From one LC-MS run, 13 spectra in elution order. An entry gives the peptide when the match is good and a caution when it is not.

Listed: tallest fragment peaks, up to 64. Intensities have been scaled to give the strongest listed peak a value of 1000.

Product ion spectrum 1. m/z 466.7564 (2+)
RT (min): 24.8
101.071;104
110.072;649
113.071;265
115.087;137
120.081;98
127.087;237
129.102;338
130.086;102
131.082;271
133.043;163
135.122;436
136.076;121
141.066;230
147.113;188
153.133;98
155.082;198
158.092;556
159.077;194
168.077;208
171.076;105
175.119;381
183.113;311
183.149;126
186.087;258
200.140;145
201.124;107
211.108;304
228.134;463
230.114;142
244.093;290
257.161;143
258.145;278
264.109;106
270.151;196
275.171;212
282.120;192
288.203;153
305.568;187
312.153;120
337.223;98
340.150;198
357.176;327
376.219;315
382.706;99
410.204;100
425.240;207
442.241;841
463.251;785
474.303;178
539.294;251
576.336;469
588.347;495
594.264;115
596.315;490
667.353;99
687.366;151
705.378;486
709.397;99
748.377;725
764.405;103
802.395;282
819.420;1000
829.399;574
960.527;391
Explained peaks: [(819.420, "y(7)"), (463.251, "y(4)"), (705.378, "y(6)"), (576.336, "y(5)"), (228.134, "b(2)"), (129.102, "y(1)-H2O"), (357.176, "b(3)"), (376.219, "y(3)"), (211.108, "b(2)-NH3"), (802.395, "y(7)-NH3"), (258.145, "y(2)-NH3"), (275.171, "y(2)"), (340.150, "b(3)-NH3"), (147.113, "y(1)"), (687.366, "y(6)-H2O"), (200.140, "a(2)"), (257.161, "y(2)-H2O"), (101.071, "immonium Q"), (130.086, "y(1)-NH3")]
Ranked matches:
#1 INELSTQK | 99%
Mass error: +0.8 ppm
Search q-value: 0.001
From protein: Myosin-4 (Myh4, Q5SX39)
Protein's organism: Mus musculus
Observed mass: 931.498 Da

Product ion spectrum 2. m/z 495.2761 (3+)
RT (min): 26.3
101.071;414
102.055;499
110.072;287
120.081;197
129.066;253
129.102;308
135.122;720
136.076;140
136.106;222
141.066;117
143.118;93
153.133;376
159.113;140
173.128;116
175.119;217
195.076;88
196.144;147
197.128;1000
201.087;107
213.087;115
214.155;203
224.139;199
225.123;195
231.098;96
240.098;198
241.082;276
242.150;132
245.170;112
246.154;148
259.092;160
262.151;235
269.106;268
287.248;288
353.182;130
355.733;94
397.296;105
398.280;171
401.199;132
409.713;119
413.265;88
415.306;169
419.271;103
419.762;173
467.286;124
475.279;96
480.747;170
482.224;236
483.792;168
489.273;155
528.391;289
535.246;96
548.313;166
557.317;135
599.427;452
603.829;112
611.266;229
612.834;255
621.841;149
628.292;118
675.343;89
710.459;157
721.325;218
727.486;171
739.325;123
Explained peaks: [(135.122, "y(1)-H2O"), (102.055, "immonium E"), (599.427, "y(5)"), (101.071, "a(1)"), (153.133, "y(1)"), (528.391, "y(4)"), (287.248, "y(2)"), (241.082, "int EE-H2O"), (612.834, "y(10)-H2O^2"), (482.224, "b(4)-H2O"), (611.266, "b(5)-H2O"), (136.106, "y(1)-NH3"), (214.155, "a(2)"), (224.139, "b(2)-H2O"), (225.123, "b(2)-NH3"), (419.762, "y(7)-NH3^2"), (398.280, "y(3)-NH3"), (727.486, "y(6)"), (415.306, "y(3)"), (483.792, "y(8)-H2O^2"), (548.313, "y(9)-H2O^2"), (259.092, "int EE"), (710.459, "y(6)-NH3"), (489.273, "precursor-H2O^3"), (621.841, "y(10)^2"), (557.317, "y(9)^2"), (242.150, "b(2)"), (353.182, "b(3)-H2O"), (739.325, "b(6)-H2O"), (397.296, "y(3)-H2O"), (231.098, "int EE-CO"), (355.733, "y(6)-NH3^2")]
Ranked matches:
#1 QLEEEQQALQK(+6)K(+6) | 99%
Mass error: -1.1 ppm
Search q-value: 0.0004
From protein: Tropomyosin beta chain (Tpm2, P58774)
Protein's organism: Mus musculus
Observed mass: 1482.806 Da

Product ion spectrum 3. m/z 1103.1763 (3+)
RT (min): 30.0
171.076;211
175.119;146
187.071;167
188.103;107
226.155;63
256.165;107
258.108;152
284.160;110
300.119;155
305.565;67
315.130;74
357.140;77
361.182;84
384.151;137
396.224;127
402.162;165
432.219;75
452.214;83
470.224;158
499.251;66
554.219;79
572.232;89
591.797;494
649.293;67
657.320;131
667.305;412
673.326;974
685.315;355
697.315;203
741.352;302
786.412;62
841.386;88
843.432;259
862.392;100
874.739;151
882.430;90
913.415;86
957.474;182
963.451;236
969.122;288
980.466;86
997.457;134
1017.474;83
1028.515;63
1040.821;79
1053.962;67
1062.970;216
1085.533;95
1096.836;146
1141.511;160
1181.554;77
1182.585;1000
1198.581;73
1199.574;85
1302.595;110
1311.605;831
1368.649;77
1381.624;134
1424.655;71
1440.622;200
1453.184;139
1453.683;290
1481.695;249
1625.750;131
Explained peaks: no assignments
Ranked matches: no peptide assigned
Observed mass: 3306.507 Da

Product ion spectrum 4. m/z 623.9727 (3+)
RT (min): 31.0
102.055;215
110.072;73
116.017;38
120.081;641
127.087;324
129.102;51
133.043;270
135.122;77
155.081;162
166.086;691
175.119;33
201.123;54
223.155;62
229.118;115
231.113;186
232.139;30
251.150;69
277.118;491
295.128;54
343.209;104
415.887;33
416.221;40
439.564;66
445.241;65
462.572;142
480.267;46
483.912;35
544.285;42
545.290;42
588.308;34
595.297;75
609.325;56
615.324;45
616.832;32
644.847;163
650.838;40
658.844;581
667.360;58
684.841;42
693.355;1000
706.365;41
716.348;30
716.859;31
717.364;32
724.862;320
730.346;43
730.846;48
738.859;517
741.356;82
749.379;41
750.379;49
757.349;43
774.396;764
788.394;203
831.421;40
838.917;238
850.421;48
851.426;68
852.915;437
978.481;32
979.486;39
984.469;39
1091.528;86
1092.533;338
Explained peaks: [(166.086, "y(1)"), (120.081, "immonium F"), (658.844, "b(13)^2"), (738.859, "b(14)^2"), (277.118, "y(2)-H2O"), (852.915, "b(16)^2"), (133.043, "immonium C(cam)"), (102.055, "immonium E"), (788.394, "b(15)^2"), (343.209, "b(3)"), (110.072, "immonium H"), (295.128, "y(2)"), (730.846, "b(14)-NH3^2+i"), (480.267, "b(4)"), (730.346, "b(14)-NH3^2"), (706.365, "b(6)")]
Ranked matches:
#1 SVRHPERPGASAAC(cam)VEF | 99%
Mass error: +0.6 ppm
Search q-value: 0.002
From protein: Cartilage intermediate layer protein 2 (Cilp2, D3Z7H8)
Protein's organism: Mus musculus
Observed mass: 1868.896 Da

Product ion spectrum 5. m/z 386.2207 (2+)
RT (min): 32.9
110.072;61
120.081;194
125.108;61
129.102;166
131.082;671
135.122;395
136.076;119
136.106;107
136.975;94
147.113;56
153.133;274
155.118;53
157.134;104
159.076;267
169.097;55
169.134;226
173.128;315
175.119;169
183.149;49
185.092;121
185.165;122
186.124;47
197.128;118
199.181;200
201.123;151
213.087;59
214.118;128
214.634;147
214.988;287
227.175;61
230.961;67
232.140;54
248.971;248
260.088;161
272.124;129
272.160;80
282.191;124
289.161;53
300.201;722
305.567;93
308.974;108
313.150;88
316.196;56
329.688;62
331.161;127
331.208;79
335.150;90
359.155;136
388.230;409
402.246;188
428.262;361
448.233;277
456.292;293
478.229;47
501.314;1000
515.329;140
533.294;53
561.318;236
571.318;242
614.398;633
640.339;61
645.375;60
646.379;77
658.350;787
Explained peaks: [(658.350, "y(6)"), (300.201, "y(2)"), (135.122, "y(1)-H2O"), (173.128, "a(2)"), (456.292, "y(4)"), (153.133, "y(1)"), (571.318, "y(5)"), (120.081, "immonium F"), (260.088, "int SDG"), (201.123, "b(2)"), (359.155, "int SDGV"), (272.124, "int DGV"), (282.191, "y(2)-H2O"), (136.106, "y(1)-NH3"), (640.339, "y(6)-H2O")]
Ranked matches:
#1 LSDGVFK(+6) | 99%
Mass error: -0.2 ppm
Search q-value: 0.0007
From protein: Prolargin (Prelp, Q9JK53)
Protein's organism: Mus musculus
Observed mass: 770.427 Da

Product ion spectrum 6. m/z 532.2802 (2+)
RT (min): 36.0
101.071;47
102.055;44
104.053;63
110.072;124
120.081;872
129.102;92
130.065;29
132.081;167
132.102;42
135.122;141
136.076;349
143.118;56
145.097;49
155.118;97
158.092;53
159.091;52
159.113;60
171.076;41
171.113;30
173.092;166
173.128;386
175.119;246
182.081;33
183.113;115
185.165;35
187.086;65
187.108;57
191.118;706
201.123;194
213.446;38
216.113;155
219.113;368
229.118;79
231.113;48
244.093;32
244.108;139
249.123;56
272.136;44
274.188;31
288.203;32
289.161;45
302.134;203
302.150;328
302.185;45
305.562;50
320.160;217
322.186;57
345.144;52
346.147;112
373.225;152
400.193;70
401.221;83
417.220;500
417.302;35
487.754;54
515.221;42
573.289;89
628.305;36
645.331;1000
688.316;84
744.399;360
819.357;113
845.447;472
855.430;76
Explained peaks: [(645.331, "y(5)"), (120.081, "immonium F"), (191.118, "a(2)"), (417.220, "y(3)"), (845.447, "y(7)"), (173.128, "int TV-CO"), (219.113, "b(2)"), (744.399, "y(6)"), (302.150, "b(3)-H2O"), (175.119, "y(1)"), (320.160, "b(3)"), (201.123, "int TV"), (183.113, "int TV-H2O"), (401.221, "b(4)-H2O"), (229.118, "int ID"), (400.193, "y(3)-NH3"), (249.123, "int FT"), (487.754, "y(8)-H2O^2"), (158.092, "y(1)-NH3"), (231.113, "int FT-H2O"), (101.071, "immonium Q"), (289.161, "y(2)"), (272.136, "y(2)-NH3"), (515.221, "y(4)-NH3"), (628.305, "y(5)-NH3"), (244.093, "int DQ")]
Ranked matches:
#1 AFTVIDQNR | 99%
Mass error: +0.0 ppm
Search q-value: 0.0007
Observed mass: 1062.546 Da

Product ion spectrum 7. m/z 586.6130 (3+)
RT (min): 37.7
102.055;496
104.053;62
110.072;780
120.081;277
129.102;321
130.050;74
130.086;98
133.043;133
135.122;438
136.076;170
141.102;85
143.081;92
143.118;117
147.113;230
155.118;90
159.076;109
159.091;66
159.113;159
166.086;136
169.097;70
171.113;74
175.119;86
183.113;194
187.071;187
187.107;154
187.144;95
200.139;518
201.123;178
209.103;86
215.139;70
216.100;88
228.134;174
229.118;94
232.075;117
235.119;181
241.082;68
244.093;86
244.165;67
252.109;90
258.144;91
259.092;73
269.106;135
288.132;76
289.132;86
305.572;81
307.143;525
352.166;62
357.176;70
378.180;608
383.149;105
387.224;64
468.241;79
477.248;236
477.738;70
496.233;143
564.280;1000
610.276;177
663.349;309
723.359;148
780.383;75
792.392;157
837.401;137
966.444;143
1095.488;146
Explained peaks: [(564.280, "y(5)"), (110.072, "immonium H"), (378.180, "y(3)"), (307.143, "y(2)"), (200.139, "a(2)"), (102.055, "immonium E"), (129.102, "y(1)-H2O"), (663.349, "y(6)"), (477.248, "y(4)"), (147.113, "y(1)"), (187.071, "int GE"), (201.123, "int EV-CO"), (610.276, "b(5)"), (228.134, "b(2)"), (159.113, "int VS-CO"), (792.392, "y(7)"), (187.107, "int VS"), (723.359, "b(6)"), (1095.488, "b(10)"), (966.444, "b(9)"), (496.233, "b(4)"), (837.401, "b(8)"), (269.106, "int MH"), (133.043, "immonium C(cam)"), (232.075, "int AC(cam)"), (143.118, "int LG-CO"), (159.076, "int GE-CO"), (383.149, "int MHN"), (130.086, "y(1)-NH3"), (229.118, "int EV"), (258.144, "int SVA"), (252.109, "int HN"), (244.093, "int GGE"), (289.132, "y(2)-H2O"), (468.241, "a(4)"), (780.383, "b(7)"), (171.113, "int LG"), (259.092, "int EE"), (357.176, "int LGGE"), (169.097, "int VS-H2O"), (241.082, "int EE-H2O"), (104.053, "immonium M")]
Ranked matches:
#1 NLMHNLGGEEVSVAC(cam)K | 99%
Mass error: -3.7 ppm
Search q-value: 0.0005
From protein: Alpha-2-HS-glycoprotein (Ahsg, P29699)
Protein's organism: Mus musculus
Observed mass: 1756.817 Da

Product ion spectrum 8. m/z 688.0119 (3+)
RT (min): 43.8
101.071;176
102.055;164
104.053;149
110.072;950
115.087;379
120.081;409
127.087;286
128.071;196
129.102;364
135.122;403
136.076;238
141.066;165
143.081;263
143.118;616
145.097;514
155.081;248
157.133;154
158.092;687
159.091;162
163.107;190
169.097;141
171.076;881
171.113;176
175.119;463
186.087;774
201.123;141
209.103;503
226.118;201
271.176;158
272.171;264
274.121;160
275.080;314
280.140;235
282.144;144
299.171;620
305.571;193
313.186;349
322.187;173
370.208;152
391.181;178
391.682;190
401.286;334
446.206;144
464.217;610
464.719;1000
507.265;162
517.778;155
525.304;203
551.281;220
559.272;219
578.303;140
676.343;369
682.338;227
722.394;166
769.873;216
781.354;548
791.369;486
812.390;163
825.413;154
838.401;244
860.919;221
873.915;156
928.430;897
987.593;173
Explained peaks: [(464.719, "y(7)^2"), (110.072, "immonium H"), (928.430, "y(7)"), (186.087, "b(2)"), (158.092, "a(2)"), (299.171, "b(3)"), (209.103, "int AH"), (791.369, "y(6)"), (175.119, "y(1)"), (676.343, "y(5)"), (313.186, "int ALQ"), (401.286, "y(3)"), (838.401, "y(14)-NH3^2"), (280.140, "int AHA"), (682.338, "precursor-NH3^3"), (769.873, "y(13)-NH3^2"), (101.071, "immonium Q"), (322.187, "int LAH"), (507.265, "b(5)"), (271.176, "a(3)"), (873.915, "y(15)-NH3^2"), (370.208, "b(4)"), (282.144, "b(3)-NH3"), (578.303, "b(6)")]
Ranked matches:
#1 NALAHALQSAR(cit)HDC(cam)DLLR | 90%
Mass error: -1.7 ppm
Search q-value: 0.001
Observed mass: 2061.014 Da

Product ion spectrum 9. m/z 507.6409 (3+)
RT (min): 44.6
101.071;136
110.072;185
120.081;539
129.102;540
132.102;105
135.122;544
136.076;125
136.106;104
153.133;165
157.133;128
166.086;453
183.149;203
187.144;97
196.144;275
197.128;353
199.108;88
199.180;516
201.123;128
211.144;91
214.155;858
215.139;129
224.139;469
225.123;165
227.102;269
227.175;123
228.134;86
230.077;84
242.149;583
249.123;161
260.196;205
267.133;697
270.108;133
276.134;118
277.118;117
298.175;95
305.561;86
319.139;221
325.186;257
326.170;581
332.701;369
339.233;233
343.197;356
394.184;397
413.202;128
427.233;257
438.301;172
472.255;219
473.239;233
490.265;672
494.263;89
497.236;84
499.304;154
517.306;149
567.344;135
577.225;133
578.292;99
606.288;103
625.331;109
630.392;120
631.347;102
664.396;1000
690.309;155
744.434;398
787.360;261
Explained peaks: [(664.396, "y(6)"), (135.122, "y(1)-H2O"), (744.434, "b(7)"), (332.701, "y(6)^2"), (339.233, "y(3)"), (438.301, "y(4)"), (153.133, "y(1)"), (517.306, "b(5)"), (567.344, "y(5)"), (630.392, "b(6)"), (136.106, "y(1)-NH3"), (211.144, "y(4)-NH3^2")]
Ranked matches:
#1 LK(+6)GPDINLPEVSVK(+6) | 99%
Mass error: -0.3 ppm
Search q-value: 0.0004
From protein: AHNAK nucleoprotein (Ahnak, E9Q616)
Protein's organism: Mus musculus
Observed mass: 1519.901 Da

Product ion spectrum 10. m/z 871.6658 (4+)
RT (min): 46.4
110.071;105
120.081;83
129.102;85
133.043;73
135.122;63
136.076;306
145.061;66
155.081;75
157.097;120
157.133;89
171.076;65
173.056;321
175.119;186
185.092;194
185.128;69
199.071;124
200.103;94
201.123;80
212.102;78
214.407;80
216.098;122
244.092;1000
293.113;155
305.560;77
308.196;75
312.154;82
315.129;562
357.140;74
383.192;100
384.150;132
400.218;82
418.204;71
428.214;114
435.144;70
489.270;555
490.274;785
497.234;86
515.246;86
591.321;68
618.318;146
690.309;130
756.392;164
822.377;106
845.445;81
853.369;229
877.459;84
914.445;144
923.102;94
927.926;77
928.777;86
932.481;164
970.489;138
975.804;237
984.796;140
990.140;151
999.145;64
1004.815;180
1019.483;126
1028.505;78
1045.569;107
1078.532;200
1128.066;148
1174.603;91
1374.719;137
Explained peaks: [(244.092, "b(3)"), (315.129, "b(4)"), (173.056, "b(2)"), (1078.532, "y(19)^2"), (185.092, "int SP"), (175.119, "y(1)"), (756.392, "y(13)^2"), (932.481, "y(8)"), (1128.066, "y(20)^2"), (618.318, "y(5)"), (970.489, "y(17)^2"), (1374.719, "y(12)"), (216.098, "a(3)"), (157.097, "int SP-CO"), (428.214, "b(5)"), (1045.569, "y(9)"), (110.071, "immonium H"), (200.103, "int GAA"), (1174.603, "y(10)"), (157.133, "int AL-CO"), (497.234, "b(6)-H2O"), (515.246, "b(6)"), (877.459, "y(15)^2"), (400.218, "a(5)"), (845.445, "y(7)"), (201.123, "int LS"), (133.043, "immonium C(cam)"), (418.204, "y(3)"), (185.128, "int AL"), (145.061, "a(2)")]
Ranked matches:
#1 DGAALSPSPDC(cam)RVTDADNKHSLELSNLTVQDR at M+2 | 85%
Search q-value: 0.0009
From protein: Titin (Ttn, A2ASS6)
Protein's organism: Mus musculus
Observed mass: 3482.634 Da (M+2 peak)

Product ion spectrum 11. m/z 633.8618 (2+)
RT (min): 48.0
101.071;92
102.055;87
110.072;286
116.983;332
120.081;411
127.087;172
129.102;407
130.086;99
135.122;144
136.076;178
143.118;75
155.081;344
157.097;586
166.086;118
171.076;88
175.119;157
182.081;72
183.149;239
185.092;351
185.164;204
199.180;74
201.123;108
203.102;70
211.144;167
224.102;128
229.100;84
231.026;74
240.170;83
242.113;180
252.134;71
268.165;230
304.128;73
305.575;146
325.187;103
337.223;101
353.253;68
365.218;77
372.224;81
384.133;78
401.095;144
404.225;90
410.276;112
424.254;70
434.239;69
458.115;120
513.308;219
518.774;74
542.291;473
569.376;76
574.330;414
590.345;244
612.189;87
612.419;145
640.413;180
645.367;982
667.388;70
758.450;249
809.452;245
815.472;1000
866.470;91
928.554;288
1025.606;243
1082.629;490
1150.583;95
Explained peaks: [(815.472, "y(9)"), (645.367, "y(7)"), (157.097, "a(2)"), (1082.629, "y(12)"), (574.330, "y(6)"), (185.092, "b(2)"), (155.081, "int PG"), (928.554, "y(10)"), (758.450, "y(8)"), (590.345, "y(13)^2"), (1025.606, "y(11)"), (183.149, "int PL-CO"), (268.165, "int GPL"), (513.308, "y(11)^2"), (242.113, "b(3)"), (127.087, "int PG-CO"), (211.144, "int PL"), (175.119, "y(1)"), (224.102, "b(3)-H2O"), (325.187, "int GPLG"), (404.225, "y(4)"), (365.218, "int PGPL"), (252.134, "int PGP"), (434.239, "b(5)-H2O")]
Ranked matches:
#1 SPGPLGIAGLTGAR | 99%
Mass error: -0.1 ppm
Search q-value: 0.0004
From protein: Collagen alpha-1(III) chain (Col3a1, P08121)
Protein's organism: Mus musculus
Observed mass: 1265.709 Da

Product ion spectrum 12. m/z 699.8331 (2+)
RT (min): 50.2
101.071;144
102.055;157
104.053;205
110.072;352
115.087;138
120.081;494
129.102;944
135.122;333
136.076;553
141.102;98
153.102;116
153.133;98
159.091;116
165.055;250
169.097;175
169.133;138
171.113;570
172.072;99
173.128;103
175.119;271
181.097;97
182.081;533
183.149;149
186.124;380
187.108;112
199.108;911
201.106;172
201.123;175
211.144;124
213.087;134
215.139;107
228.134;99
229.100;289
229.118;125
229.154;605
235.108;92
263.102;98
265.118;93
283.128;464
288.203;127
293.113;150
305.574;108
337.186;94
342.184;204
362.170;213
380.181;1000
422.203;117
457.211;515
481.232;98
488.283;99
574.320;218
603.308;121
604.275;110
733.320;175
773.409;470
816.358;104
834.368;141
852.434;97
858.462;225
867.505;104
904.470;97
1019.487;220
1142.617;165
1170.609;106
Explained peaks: [(380.181, "y(3)"), (136.076, "immonium Y"), (182.081, "y(1)"), (457.211, "int PMLD"), (120.081, "immonium F"), (283.128, "y(2)"), (186.124, "b(2)"), (1019.487, "b(9)"), (362.170, "y(3)-H2O"), (104.053, "immonium M"), (342.184, "int PML"), (733.320, "int PMLDFE"), (169.097, "b(2)-NH3"), (102.055, "immonium E"), (604.275, "int PMLDF"), (481.232, "y(4)"), (265.118, "y(2)-H2O")]
Ranked matches:
#1 GKPMLDFETPTY | 80%
Observed mass: 1397.652 Da

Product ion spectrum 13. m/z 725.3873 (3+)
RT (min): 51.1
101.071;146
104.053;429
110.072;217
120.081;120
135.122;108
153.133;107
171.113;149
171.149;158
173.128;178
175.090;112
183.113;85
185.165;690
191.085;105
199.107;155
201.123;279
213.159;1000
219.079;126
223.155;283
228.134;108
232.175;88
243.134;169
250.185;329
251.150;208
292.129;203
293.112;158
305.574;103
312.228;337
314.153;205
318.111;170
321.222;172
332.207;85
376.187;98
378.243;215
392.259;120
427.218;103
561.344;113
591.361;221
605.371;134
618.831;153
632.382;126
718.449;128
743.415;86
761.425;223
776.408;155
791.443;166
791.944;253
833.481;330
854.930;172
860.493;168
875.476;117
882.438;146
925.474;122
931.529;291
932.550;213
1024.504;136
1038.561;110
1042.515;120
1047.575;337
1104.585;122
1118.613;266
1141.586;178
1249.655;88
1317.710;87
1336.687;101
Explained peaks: [(213.159, "b(2)"), (185.165, "a(2)"), (104.053, "immonium M"), (312.228, "b(3)"), (931.529, "y(9)"), (761.425, "y(7)"), (110.072, "immonium H"), (860.493, "y(8)"), (882.438, "y(18)^2"), (632.382, "y(6)"), (561.344, "y(5)"), (135.122, "y(1)-H2O"), (153.133, "y(1)"), (1317.710, "y(13)"), (743.415, "y(7)-H2O")]
Ranked matches:
#1 VLVVGMGNSGTDIAVEASHLAK(+6) | 90%
Mass error: -4.9 ppm
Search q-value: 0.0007
From protein: Flavin-containing monooxygenase 1 (Fmo1, P50285)
Protein's organism: Mus musculus
Observed mass: 2173.140 Da

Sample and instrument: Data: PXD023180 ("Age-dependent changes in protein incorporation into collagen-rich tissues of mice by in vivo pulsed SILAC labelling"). Sample source (organism): Mus musculus. Sample details: treatment: pulsed SILAC heavy lysine diet. Proteolysis was carried out with trypsin. Acquired with HCD fragmentation.